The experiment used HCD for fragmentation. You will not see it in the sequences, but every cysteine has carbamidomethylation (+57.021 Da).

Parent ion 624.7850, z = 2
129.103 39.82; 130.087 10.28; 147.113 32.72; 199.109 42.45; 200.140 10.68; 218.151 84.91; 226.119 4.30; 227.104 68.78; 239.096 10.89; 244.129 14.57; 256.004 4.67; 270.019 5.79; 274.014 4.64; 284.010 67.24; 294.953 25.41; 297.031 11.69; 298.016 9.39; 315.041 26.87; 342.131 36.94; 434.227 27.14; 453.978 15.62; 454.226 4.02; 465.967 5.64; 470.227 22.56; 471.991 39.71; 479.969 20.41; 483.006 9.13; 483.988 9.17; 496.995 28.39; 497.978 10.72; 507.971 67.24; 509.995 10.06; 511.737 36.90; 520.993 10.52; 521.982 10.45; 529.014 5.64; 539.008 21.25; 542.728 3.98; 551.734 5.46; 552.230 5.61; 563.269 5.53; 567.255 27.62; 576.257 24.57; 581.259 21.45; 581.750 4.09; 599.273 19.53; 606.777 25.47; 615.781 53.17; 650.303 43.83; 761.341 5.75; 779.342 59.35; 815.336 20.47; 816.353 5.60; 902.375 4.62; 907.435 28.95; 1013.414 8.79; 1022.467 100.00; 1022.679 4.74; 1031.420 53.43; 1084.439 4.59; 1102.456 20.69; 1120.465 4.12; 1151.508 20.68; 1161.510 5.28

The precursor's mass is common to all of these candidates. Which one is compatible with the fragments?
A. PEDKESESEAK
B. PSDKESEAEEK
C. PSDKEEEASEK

A, i.e. PEDKESESEAK.

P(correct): 99%
Labelled peaks:
y9 1022.467
y2 218.151
b2 227.104
y7 779.342
b9 1031.420
parent-H2O^2 615.781
y6 650.303
a2 199.109
y1-H2O 129.103
b3 342.131
y9^2 511.737
y1 147.113
y8 907.435
y10-H2O^2 567.255
y4 434.227
y10^2 576.257
b4 470.227
b5-H2O 581.259
b10 1102.456
y10 1151.508
b7 815.336
b5 599.273
int. DK 244.129
y2-H2O 200.140
y1-NH3 130.087
b9-H2O 1013.414
y7-H2O 761.341
y5 563.269
b10^2 551.734
b8 902.375
b10-H2O 1084.439
y8^2 454.226
b10-H2O^2 542.728